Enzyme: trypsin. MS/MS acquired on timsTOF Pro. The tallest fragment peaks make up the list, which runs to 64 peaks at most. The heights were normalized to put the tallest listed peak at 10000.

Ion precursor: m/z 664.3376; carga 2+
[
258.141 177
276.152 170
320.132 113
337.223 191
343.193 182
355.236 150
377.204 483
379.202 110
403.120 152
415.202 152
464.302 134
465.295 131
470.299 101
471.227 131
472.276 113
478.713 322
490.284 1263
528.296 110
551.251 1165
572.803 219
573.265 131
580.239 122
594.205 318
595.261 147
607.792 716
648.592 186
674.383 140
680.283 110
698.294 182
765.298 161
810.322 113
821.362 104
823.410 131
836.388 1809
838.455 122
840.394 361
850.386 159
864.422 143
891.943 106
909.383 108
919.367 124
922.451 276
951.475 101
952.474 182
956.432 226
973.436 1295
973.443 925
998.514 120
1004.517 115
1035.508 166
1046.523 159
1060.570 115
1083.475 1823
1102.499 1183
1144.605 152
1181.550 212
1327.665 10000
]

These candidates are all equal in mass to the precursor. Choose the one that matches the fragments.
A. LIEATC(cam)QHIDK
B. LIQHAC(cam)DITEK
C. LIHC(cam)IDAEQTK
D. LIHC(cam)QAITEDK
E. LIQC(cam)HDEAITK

(B)

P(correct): 99%
Assigned peaks: 276.152 y2, 377.204 y3, 490.284 y4, 836.388 y7, 973.443 y8, 551.251 y9²⁺, 607.792 y10²⁺, 355.236 b3, 951.475 b8, 1181.550 b10, 258.141 y2-H2O, 472.276 y4-H2O, 956.432 y8-NH3, 478.713 y8-NH3²⁺, 1083.475 y9-H2O, 337.223 b3-H2O, 821.362 b7-NH3, 1035.508 b9-NH3, 1327.665 p